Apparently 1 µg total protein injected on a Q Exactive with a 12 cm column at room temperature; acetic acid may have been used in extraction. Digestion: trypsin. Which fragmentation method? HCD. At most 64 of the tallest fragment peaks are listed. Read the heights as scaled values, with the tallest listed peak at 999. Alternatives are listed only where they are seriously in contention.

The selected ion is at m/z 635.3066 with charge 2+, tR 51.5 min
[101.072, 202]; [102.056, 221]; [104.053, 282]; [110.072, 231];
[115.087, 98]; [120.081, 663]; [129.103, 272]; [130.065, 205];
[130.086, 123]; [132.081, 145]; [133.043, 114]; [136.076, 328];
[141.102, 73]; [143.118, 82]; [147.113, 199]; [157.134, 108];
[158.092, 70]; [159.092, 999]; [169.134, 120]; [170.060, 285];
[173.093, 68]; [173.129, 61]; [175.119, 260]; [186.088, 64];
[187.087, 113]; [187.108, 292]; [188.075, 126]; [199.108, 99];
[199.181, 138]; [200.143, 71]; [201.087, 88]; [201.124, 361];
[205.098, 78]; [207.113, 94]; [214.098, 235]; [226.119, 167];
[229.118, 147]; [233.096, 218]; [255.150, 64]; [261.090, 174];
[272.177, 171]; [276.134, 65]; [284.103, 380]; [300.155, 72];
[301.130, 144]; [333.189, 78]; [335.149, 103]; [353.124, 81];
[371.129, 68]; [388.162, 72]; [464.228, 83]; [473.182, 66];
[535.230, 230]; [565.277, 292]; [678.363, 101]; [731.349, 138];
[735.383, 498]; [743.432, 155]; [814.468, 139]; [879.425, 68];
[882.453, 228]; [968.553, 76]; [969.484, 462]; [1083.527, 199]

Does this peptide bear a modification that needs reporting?
Negative.

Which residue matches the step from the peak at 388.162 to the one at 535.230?
The observed gap, 147.068, agrees with the residue mass of phenylalanine (F), 147.068.

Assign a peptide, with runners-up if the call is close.
WNSFGITMGTR
Certainty: 99%

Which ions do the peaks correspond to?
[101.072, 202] [?]; [102.056, 221] [?]; [104.053, 282] [immonium M]; [110.072, 231] [?];
[115.087, 98] [?]; [120.081, 663] [immonium F]; [129.103, 272] [?]; [130.065, 205] [?];
[130.086, 123] [?]; [132.081, 145] [?]; [133.043, 114] [?]; [136.076, 328] [?];
[141.102, 73] [?]; [143.118, 82] [?]; [147.113, 199] [?]; [157.134, 108] [?];
[158.092, 70] [y1-NH3]; [159.092, 999] [immonium W]; [169.134, 120] [?]; [170.060, 285] [?];
[173.093, 68] [?]; [173.129, 61] [?]; [175.119, 260] [y1]; [186.088, 64] [?];
[187.087, 113] [?]; [187.108, 292] [?]; [188.075, 126] [?]; [199.108, 99] [?];
[199.181, 138] [?]; [200.143, 71] [?]; [201.087, 88] [?]; [201.124, 361] [?];
[205.098, 78] [internal FG]; [207.113, 94] [?]; [214.098, 235] [?]; [226.119, 167] [?];
[229.118, 147] [?]; [233.096, 218] [internal TM]; [255.150, 64] [?]; [261.090, 174] [?];
[272.177, 171] [?]; [276.134, 65] [?]; [284.103, 380] [b2-NH3]; [300.155, 72] [?];
[301.130, 144] [b2]; [333.189, 78] [y3]; [335.149, 103] [?]; [353.124, 81] [?];
[371.129, 68] [?]; [388.162, 72] [b3]; [464.228, 83] [y4]; [473.182, 66] [?];
[535.230, 230] [b4]; [565.277, 292] [y5]; [678.363, 101] [y6]; [731.349, 138] [?];
[735.383, 498] [y7]; [743.432, 155] [?]; [814.468, 139] [?]; [879.425, 68] [?];
[882.453, 228] [y8]; [968.553, 76] [?]; [969.484, 462] [y9]; [1083.527, 199] [y10]

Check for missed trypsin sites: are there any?
Zero missed sites.

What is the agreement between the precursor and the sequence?
The theoretical m/z is 635.3059, which gives an error of +1.1 ppm.

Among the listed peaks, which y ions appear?
y1, y3, y4, y5, y6, y7, y8, y9 and y10.

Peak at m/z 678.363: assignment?
The peak at m/z 678.363 belongs to y6, i.e. the last 6 residues (ITMGTR), charge 1+.